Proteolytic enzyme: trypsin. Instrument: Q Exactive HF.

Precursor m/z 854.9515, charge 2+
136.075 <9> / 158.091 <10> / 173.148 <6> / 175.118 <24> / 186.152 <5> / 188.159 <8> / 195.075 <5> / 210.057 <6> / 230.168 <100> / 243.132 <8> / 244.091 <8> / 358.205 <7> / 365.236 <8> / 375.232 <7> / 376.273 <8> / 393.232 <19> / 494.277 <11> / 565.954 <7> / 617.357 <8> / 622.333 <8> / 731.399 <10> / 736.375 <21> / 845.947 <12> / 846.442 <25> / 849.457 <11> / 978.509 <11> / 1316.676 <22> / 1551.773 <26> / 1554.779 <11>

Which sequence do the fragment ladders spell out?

Given a precursor m/z of 854.9515 and a charge of 2+, the neutral mass equals 1707.888 Da.

y series, reading in from the C-terminus, initial value water plus a proton (19.018):
y1 175.118: +156.100 = R
y3 375.232: +200.114 = tentatively L/I + S, or T + V, order unknown
y5 617.357: +242.125 = tentatively E + L/I, order unknown
y6 731.399: +114.042 = N
y? 1316.676: +585.277 = a stretch of undetermined residues
Gap between the last y ion and the whole peptide (MH+): 392.22 = Y with the terminal +229.16

b ions: N-terminus first, starting mass one proton (1.007):
b1 393.232: +392.225 = Y with the terminal +229.16
b2 494.277: +101.045 = T
b3 622.333: +128.056 = Q
b? 736.375: +114.042 = a gap consistent with N, or G + G
b? 849.457: +113.082 = L/I
b? 978.509: +129.052 = E

Result: [+229.1629]-YTQ[gap 114.042]LEN[gap 242.125][gap 200.114]R, incomplete where a mass is shown. L = Leu or Ile.

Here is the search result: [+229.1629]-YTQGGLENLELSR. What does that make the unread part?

114.042 = GG (calculated 114.043)
242.125 = LE (calculated 242.127)
200.114 = LS (calculated 200.116)
Its calculated mass is 1707.899 Da, and the precursor gives 1707.888.

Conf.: very high
Peak annotations: Imm-Y (136.075), y1-17 (158.091), y1 (175.118), whole tag (230.168), internal LE (243.132), internal EN (244.091), y3-17 (358.205), a1 (365.236), y3 (375.232), b1 (393.232), b2 (494.277), y5 (617.357), b3 (622.333), y6 (731.399), b5 (736.375), precursor-18^2 (845.947), precursor-17^2 (846.442), b6 (849.457), b7 (978.509), y12 (1316.676)